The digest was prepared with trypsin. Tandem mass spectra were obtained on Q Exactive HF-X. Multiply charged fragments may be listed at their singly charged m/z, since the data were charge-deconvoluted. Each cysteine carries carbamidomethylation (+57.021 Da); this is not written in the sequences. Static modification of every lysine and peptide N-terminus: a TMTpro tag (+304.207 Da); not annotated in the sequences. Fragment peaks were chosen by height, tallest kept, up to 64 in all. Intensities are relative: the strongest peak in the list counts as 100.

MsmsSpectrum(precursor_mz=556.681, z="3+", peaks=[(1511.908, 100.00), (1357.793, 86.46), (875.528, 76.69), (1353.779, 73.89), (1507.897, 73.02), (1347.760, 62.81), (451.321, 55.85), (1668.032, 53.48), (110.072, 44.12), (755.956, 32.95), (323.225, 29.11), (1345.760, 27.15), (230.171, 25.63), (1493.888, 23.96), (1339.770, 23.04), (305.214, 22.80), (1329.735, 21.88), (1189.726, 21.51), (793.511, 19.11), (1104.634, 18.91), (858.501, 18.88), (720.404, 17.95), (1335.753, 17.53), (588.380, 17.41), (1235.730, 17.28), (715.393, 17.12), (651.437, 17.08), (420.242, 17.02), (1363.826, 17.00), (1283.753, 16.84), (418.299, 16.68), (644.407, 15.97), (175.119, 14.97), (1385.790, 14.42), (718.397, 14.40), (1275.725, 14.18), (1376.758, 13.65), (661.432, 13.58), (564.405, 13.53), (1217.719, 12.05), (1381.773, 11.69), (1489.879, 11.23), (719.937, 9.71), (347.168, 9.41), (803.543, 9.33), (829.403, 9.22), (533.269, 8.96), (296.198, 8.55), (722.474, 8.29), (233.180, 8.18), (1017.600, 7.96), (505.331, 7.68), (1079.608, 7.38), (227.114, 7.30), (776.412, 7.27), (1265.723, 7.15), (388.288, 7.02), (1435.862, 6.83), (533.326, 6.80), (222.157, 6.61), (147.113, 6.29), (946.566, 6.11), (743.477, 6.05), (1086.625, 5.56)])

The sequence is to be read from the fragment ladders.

The precursor, m/z 556.681 with charge state 3+, has neutral mass 1667.021 Da.

y ions, from the C-terminus, starting at water plus a proton (19.018):
y1 451.321: +432.303 = K(+304.21)
y2 564.405: +113.084 = L/I
y3 651.437: +87.032 = S
y4 722.474: +71.037 = A
y5 793.511: +71.037 = A
Step from the final y ion to the whole peptide (MH+): 874.52 = an unresolved gap

The b ladder begins at 1.007 (a proton) and is read from the N-terminus:
b1 418.299: +417.292 = L/I with the terminal +304.21
b2 505.331: +87.032 = S
b3 661.432: +156.101 = R
b5 875.528: +214.096 = a gap that fits D + V (order open)
b6 946.566: +71.038 = A
b7 1017.600: +71.034 = A
b8 1104.634: +87.034 = S
b9 1217.719: +113.085 = L/I
Going from the last b ion to the whole peptide (MH+ minus water): 432.30 = K(+304.21)

These singly charged ions give only part of the sequence: LSR{214.096}AASLK. Read L as L or I.

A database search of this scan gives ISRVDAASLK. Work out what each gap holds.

Gap 214.096 -> VD (214.095)
The peptide's calculated mass is 1667.023 Da.

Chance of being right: 99%
Fragment matches: {"305.214": "tag ion", "418.299": "b1", "451.321": "y1", "505.331": "b2", "564.405": "y2", "644.407": "b3-NH3", "651.437": "y3", "661.432": "b3", "722.474": "y4", "743.477": "b4-NH3", "793.511": "y5", "858.501": "b5-NH3", "875.528": "b5", "946.566": "b6", "1017.600": "b7", "1086.625": "b8-H2O", "1104.634": "b8", "1189.726": "a9", "1217.719": "b9", "1668.032": "precursor"}